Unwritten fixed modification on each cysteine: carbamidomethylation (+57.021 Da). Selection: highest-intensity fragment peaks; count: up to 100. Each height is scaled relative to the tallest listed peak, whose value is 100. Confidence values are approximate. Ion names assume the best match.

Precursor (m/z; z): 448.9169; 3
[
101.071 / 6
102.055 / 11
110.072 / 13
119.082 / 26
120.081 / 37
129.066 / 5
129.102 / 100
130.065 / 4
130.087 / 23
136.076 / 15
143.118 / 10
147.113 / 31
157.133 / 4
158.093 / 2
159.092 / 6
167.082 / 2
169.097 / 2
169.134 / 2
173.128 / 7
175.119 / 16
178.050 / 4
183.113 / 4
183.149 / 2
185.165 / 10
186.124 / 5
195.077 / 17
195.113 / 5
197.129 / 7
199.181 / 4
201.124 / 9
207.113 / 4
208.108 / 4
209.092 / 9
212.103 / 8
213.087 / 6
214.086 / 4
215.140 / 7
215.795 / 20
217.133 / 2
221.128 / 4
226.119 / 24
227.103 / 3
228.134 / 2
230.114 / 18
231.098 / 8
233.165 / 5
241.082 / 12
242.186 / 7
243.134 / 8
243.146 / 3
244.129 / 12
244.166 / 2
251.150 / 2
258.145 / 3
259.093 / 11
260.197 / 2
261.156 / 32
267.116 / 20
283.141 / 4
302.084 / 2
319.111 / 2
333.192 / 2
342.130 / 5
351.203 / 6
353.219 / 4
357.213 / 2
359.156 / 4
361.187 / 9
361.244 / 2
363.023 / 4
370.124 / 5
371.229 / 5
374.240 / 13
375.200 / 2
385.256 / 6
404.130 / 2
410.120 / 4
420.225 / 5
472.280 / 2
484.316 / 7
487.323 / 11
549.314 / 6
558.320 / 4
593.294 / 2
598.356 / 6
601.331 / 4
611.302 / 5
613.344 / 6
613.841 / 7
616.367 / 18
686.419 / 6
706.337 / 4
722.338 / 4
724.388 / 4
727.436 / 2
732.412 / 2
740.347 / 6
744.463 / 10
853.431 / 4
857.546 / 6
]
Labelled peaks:
- 147.113: y1
- 261.156: y2
- 374.240: y3
- 487.323: y4
- 244.166: y4 2+
- 616.367: y5
- 744.463: y6
- 857.546: y7
- 558.320: y9 2+
- 230.114: b2
- 359.156: b3
- 129.102: y1-H2O
- 130.087: y1-NH3
- 243.146: y2-H2O
- 244.129: y2-NH3
- 357.213: y3-NH3
- 598.356: y5-H2O
- 727.436: y6-NH3
- 549.314: y9-H2O 2+
- 613.344: y10-H2O 2+
- 613.841: y10-NH3 2+
- 212.103: b2-H2O
- 213.087: b2-NH3
- 342.130: b3-NH3
- 353.219: int ELK-H2O
- 371.229: int ELK
- 484.316: int LKEL
- 101.071: imm Q
- 102.055: imm E
Peptide call: TQEELKELLNK - firm
Intensity explained: 44% | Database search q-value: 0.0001 | Organism: Homo sapiens | Precursor neutral mass: 1343.729 Da | Residues whose order the peaks leave open: T1-Q2

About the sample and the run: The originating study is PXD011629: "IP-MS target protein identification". Experimental condition: material: SDS-PAGE gel band of immunoprecipitate; treatment: immunoprecipitation with monoclonal antibody; extract: antibody pull-down, in-gel digest. Proteins were subjected to digestion with trypsin. Spectra were acquired by HCD fragmentation.